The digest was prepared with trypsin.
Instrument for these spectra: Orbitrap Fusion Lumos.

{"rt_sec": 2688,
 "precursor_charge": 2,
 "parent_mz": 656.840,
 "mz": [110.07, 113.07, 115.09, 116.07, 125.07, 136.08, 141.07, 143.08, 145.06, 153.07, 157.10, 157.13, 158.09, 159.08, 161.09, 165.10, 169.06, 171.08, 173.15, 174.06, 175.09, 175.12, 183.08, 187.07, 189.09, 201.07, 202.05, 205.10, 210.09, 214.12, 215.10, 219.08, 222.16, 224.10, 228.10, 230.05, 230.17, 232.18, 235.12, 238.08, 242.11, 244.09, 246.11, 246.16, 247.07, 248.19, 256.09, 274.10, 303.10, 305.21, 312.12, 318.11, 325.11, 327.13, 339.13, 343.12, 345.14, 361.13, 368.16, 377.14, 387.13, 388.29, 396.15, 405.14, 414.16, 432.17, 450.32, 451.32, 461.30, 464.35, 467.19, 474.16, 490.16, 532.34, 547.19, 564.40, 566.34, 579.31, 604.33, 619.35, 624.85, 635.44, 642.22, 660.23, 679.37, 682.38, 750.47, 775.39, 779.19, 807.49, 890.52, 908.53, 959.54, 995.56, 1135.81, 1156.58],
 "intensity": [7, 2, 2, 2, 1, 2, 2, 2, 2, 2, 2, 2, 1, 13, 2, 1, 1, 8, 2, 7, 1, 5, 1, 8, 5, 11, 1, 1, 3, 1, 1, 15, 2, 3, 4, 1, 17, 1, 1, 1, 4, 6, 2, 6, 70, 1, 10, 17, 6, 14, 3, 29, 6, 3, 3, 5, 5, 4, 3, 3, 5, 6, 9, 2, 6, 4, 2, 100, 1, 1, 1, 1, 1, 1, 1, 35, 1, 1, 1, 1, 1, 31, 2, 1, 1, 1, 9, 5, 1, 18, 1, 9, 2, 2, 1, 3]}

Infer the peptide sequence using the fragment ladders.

Given a precursor m/z of 656.840 and a charge of 2+, the neutral mass equals 1311.665 Da.

y-ion ladder, read starting at the C-terminus, from H2O plus a proton (19.018):
y1 451.32: +432.30 = K(+304.21)
y2 564.40: +113.08 = L/I
y3 635.44: +71.04 = A
y4 750.47: +115.03 = D
y5 807.49: +57.02 = G
y6 908.53: +101.04 = T
y7 995.56: +87.03 = S
From the last y ion up to MH+: 317.11 = a gap (could be M + W, in either order)

b ions read from the N-terminal end; the starting point is a proton (1.007):
b2 247.07: +246.06 = a gap (could be D + M, in either order)
b3 318.11: +71.04 = A
b4 405.14: +87.03 = S

Reading, N- to C-terminus: [246.06 Da]ASTGDALK[TMTpro] (unresolved stretches are given as masses). L stands for leucine or isoleucine, which have the same mass.

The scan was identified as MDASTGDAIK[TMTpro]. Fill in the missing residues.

246.06 = MD (calculated 246.067)
The whole peptide comes to 1311.667 Da, against 1311.665 measured.

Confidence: secure
Matched peaks:
AS-H2O internal: 141.07
AS internal: 159.08
ST-CO internal: 161.09
ST-H2O internal: 171.08
DA internal: 187.07
ST internal: 189.09
a2: 219.08
STG-H2O internal: 228.10
GDA internal: 244.09
STG internal: 246.11
b2: 247.07
DAS-H2O internal: 256.09
DAS internal: 274.10
whole tag: 305.21
b3: 318.11
TGDA internal: 345.14
STGD internal: 361.13
b4-H2O: 387.13
b4: 405.14
y1: 451.32
y2: 564.40
y3: 635.44
b7-H2O: 660.23
y4: 750.47
y5: 807.49
y6-H2O: 890.52
y6: 908.53
y7: 995.56